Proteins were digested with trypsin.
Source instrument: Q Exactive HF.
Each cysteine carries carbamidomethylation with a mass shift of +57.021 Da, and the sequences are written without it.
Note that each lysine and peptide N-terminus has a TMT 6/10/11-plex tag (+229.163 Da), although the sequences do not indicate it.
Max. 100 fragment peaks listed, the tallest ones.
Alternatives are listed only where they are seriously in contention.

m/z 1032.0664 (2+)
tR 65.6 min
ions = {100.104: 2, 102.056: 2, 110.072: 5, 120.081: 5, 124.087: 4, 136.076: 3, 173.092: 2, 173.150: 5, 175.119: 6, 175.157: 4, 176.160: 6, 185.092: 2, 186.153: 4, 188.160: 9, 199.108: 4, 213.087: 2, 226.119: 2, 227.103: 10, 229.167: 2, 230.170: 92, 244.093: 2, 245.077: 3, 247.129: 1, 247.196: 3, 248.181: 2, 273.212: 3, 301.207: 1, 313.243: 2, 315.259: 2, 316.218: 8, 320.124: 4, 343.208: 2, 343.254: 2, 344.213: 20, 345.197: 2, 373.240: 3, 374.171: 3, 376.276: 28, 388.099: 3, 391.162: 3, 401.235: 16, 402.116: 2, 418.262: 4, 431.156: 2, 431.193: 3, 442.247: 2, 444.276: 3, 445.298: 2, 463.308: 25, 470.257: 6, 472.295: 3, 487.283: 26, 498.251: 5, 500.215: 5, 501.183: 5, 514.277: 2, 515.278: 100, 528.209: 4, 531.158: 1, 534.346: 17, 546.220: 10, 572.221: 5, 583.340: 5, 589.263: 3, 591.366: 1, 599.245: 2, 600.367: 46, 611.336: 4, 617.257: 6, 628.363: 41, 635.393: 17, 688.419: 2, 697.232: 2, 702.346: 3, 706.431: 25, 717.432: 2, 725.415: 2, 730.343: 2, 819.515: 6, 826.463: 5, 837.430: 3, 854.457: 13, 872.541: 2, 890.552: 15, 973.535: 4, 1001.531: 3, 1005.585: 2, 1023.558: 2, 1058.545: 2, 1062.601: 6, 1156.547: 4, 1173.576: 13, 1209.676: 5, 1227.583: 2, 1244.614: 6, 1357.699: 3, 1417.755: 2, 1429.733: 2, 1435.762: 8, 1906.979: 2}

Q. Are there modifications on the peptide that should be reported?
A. Negative.

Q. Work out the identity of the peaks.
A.
- 376.28: y1 +K
- 463.31: y2 +S
- 534.35: y3 +A
- 635.39: y4 +T
- 706.43: y5 +A
- 819.52: y6 +I
- 890.55: y7 +A
- 1005.59: y8 +D
- 1062.60: y9 +G
- 1209.68: y10 +F
- 1435.76: y12 +PE
- 344.21: b1 +N
- 401.24: b2 +G
- 515.28: b3 +N
- 628.36: b4 +L
- 725.42: b5 +P
- 854.46: b6 +E
- 1001.53: b7 +F
- 1058.55: b8 +G
- 1173.58: b9 +D
- 1244.61: b10 +A
- 1357.70: b11 +I
- 445.30: y2-H2O
- 688.42: y5-H2O
- 872.54: y7-H2O
- 1417.76: y12-H2O
- 498.25: b3-NH3
- 611.34: b4-NH3
- 837.43: b6-NH3
- 1156.55: b9-NH3
- 1227.58: b10-NH3
- 316.22: a1
- 373.24: a2
- 487.28: a3
- 600.37: a4
- 826.46: a6
- 973.54: a7
- 1023.56: parent-NH3++
- 173.09: int(AT)
- 199.11: int(PE-CO)
- 227.10: int(PE)
- 244.09: int(GDA)
- 320.12: int(FGD)
- 374.17: int(PEF)
- 391.16: int(FGDA)
- 431.19: int(PEFG)
- 546.22: int(PEFGD)
- 617.26: int(PEFGDA)
- 102.06: imm. E
- 120.08: imm. F
- 230.17: tag ion

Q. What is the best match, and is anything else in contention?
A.
* NGNLPEFGDAIATASK (near certain, 99%)

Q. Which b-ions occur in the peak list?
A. b1, b2, b3, b4, b5, b6, b7, b8, b9, b10 and b11.

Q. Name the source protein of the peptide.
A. Talin-1 (Tln1, P26039), residues 1416 to 1431.